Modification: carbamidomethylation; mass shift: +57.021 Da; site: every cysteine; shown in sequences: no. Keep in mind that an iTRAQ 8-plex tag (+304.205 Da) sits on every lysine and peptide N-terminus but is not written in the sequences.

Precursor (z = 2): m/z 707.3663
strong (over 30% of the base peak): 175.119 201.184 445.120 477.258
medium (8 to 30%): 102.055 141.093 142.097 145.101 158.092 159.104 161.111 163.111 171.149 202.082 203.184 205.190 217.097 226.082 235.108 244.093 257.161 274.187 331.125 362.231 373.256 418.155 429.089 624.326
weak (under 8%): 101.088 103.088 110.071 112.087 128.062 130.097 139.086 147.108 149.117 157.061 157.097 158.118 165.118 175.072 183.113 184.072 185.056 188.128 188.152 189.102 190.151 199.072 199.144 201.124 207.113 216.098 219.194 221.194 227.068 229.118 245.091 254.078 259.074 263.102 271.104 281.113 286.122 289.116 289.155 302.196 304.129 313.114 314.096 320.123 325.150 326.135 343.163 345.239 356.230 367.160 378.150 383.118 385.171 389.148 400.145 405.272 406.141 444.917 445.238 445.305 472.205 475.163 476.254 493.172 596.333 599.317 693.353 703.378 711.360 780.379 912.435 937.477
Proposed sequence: GDFSSNEVVR
Reliability: near certain, 99%
Mods: only the fixed ones | Molecular formula: C53[13C]7H96N17[15N]O21 | Explained intensity: 35% | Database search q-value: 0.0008 | Order not shown by the fragments: S5-N6
Explained peaks:
* 175.12 = y1
* 477.26 = b2
* 158.09 = y1-NH3
* 362.23 = b1
* 331.13 = int SNE
* 257.16 = y2-NH3
* 373.26 = y3
* 274.19 = y2
* 102.06 = imm E
* 624.33 = b3
* 418.16 = int SSNE
* 112.09 = imm R-NH3
* 343.16 = int NEV
* 693.35 = b4-H2O
* 596.33 = a3
* 289.12 = int SSN
* 780.38 = b5-H2O
* 711.36 = b4
* 937.48 = y8
* 271.10 = int SSN-H2O
* 325.15 = int NEV-H2O
* 356.23 = y3-NH3
* 912.44 = b6
* 703.38 = y6
* 313.11 = int SNE-H2O
* 599.32 = y5-NH3

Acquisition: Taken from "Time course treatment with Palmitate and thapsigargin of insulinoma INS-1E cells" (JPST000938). The specimen is from Rattus rattus. Experimental condition: material: INS-1E insulinoma cells; strain: INS-1E. Protein cleavage by trypsin. Mass spectrometer LTQ Orbitrap Velos, fragmentation HCD.